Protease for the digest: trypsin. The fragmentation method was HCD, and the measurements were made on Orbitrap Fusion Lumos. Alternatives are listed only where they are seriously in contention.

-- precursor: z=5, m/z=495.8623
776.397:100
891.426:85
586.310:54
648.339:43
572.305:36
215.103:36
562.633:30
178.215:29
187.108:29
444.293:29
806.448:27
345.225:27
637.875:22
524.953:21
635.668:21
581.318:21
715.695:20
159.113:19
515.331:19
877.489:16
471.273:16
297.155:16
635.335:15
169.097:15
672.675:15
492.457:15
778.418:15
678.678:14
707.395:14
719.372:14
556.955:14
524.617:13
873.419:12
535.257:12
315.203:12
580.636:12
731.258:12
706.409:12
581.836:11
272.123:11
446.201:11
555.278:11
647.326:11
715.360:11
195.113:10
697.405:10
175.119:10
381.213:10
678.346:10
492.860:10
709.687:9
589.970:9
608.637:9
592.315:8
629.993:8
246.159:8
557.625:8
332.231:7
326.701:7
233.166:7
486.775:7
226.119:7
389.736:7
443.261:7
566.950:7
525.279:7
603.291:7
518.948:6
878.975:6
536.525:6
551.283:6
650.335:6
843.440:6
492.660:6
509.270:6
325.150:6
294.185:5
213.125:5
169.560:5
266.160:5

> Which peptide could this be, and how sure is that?
KSVQEFANC[+57.0215]HLARAPNHAVVAR 0.99

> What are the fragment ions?
175.12 -> y1, 246.16 -> y2, 315.20 -> b3, 326.70 -> y6^2+, 345.23 -> y3, 443.26 -> b4, 444.29 -> y4, 471.27 -> y13^3+, 492.46 -> p-NH3^5+, 492.66 -> p-NH3^5+ isotope, 492.86 -> p-NH3^5+ 2nd isotope, 515.33 -> y5, 524.62 -> y14^3+, 524.95 -> y14^3+ isotope, 555.28 -> b5-NH3, 562.63 -> y15^3+, 572.31 -> b5, 586.31 -> y16^3+, 608.64 -> b16^3+, 635.34 -> y17^3+, 635.67 -> y17^3+ isotope, 637.88 -> y12^2+, 678.35 -> y18^3+, 678.68 -> y18^3+ isotope, 706.41 -> y13^2+, 719.37 -> b6, 843.44 -> y15^2+, 878.98 -> y16^2+

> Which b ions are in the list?
b3, b4, b5, b6 and b16.

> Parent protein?
Serotransferrin (EGK_12095, G7MJR4), residues 588 to 609; number of other genes with the same peptide: 1.

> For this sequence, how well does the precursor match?
That is an error of +1.5 ppm, since the calculated m/z is 495.8615.

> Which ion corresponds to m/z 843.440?
m/z 843.440 is y15^2+: the last 15 residues (NCHLARAPNHAVVAR), charge 2+.